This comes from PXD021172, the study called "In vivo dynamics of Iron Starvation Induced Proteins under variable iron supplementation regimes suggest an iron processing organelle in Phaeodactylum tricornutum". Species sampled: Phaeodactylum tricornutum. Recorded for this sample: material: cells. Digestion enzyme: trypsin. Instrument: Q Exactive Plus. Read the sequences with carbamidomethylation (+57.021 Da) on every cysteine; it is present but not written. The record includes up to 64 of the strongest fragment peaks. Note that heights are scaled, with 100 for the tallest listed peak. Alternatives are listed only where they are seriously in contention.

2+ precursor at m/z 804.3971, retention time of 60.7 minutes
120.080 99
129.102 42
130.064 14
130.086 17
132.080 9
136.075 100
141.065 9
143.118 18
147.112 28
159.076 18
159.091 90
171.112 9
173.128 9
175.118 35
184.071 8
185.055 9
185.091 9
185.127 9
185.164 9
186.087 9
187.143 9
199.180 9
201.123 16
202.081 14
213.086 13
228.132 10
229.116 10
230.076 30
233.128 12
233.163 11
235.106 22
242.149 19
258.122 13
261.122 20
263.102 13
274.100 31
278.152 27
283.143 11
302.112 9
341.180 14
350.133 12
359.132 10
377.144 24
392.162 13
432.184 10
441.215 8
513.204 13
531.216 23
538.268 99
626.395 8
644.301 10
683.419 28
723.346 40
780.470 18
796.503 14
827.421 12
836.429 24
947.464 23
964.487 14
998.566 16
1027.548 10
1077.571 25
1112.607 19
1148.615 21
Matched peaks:
Y immonium	136.075
y4	538.268
W immonium	159.091
y1-H2O	129.102
y6	723.346
b3	274.100
y1	147.112
y2	278.152
y9	1077.571
y7	836.429
y8-NH3	947.464
b5	531.216
y10	1148.615
y2-NH3	261.122
int. LQ	242.149
int. LG-CO	143.118
b2	159.076
y1-NH3	130.086
y8	964.487
int. WA	258.122
b5-H2O	513.204
int. PYM	392.162
b6	644.301
int. GDW	359.132
int. DW	302.112
b2-H2O	141.065
int. LG	171.112
int. AL	185.127
int. GQ	186.087
y3	441.215
Proposed peptides:
  TGDWALQLGQPYMK 99%
Modifications: none | Formula: C73H110N18O21S | Precursor mass error: -1.1 ppm | Share of listed intensity explained: 58% | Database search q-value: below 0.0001 | Species: Phaeodactylum tricornutum | Precursor neutral mass: 1606.780 Da | Residues whose order the peaks leave open: T1-G2, G9-Q10